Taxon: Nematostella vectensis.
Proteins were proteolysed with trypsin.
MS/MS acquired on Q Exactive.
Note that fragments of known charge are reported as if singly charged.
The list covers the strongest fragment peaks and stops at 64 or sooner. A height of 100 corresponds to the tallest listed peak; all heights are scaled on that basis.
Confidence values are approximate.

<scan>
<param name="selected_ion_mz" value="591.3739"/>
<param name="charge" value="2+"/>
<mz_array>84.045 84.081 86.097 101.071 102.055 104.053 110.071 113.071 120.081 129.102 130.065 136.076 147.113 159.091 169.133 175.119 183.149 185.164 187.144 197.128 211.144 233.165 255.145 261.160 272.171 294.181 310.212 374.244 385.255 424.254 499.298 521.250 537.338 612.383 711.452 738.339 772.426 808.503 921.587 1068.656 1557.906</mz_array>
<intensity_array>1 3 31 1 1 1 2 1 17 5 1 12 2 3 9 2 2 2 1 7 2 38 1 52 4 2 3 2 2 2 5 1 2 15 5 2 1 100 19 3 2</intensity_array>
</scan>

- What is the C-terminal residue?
  Arginine (R)

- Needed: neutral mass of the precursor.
  It is 1180.733 Da, since (m/z − 1.00728) × 2 gives that value.

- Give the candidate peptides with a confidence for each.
  IFLPVLNIPR
ID confidence: 0.99

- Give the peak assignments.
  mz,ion
86.10,immonium L/I
120.08,immonium F
169.13,int(PV-CO)
175.12,y1
183.15,int(LP-CO)
197.13,int(PV)
211.14,int(LP)
233.17,a2
255.15,y2-NH3
261.16,b2
272.17,y2
310.21,int(LPV)
374.24,b3
385.26,y3
424.25,int(PVLN)
499.30,y4
537.34,int(PVLNI)
612.38,y5
711.45,y6
808.50,y7
921.59,y8
1068.66,y9

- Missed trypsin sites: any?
  No.